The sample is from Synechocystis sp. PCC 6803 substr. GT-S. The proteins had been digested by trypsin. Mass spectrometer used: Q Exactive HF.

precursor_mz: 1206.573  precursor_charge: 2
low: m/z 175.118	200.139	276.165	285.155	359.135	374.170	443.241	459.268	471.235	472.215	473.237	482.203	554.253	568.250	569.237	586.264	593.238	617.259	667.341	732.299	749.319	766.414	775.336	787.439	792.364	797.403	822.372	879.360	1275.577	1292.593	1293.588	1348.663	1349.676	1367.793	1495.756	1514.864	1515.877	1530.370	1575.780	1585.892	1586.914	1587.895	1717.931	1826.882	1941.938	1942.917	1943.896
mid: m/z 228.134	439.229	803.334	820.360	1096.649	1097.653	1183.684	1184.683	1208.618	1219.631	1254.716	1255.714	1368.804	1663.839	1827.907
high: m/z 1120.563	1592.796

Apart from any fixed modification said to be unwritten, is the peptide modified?
None.

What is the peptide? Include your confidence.
NLGWDYAPFEVPQEVLDYTR
Conf.: very strong
Alternative assignments: none

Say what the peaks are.
175.118 is y(1), 200.139 is a(2), 228.134 is b(2), 276.165 is y(2), 285.155 is b(3), 359.135 is internal GWD, 374.170 is internal PFE, 439.229 is y(3), 443.241 is a(4), 471.235 is b(4), 473.237 is internal PFEV, 554.253 is y(4), 568.250 is b(5)-H2O, 569.237 is b(5)-NH3, 586.264 is b(5), 667.341 is y(5), 732.299 is b(6)-NH3, 749.319 is b(6), 766.414 is y(6), 792.364 is a(7), 803.334 is b(7)-NH3, 820.360 is b(7), 1120.563 is y(9), 1219.631 is y(10), 1275.577 is b(11)-NH3, 1292.593 is b(11), 1293.588 is b(11) iso1, 1348.663 is y(11), 1349.676 is y(11) iso1, 1495.756 is y(12), 1575.780 is y(13)-NH3, 1592.796 is y(13), 1663.839 is y(14), 1826.882 is y(15), 1941.938 is y(16)
Likely interfering peptide: SLYSDEMAFLASPLVGTGIAVNR (2+), giving 459.268 is y(4), 787.439 is y(8), 1096.649 is y(11), 1183.684 is y(12), 1254.716 is y(13), 1367.793 is y(14), 1514.864 is y(15)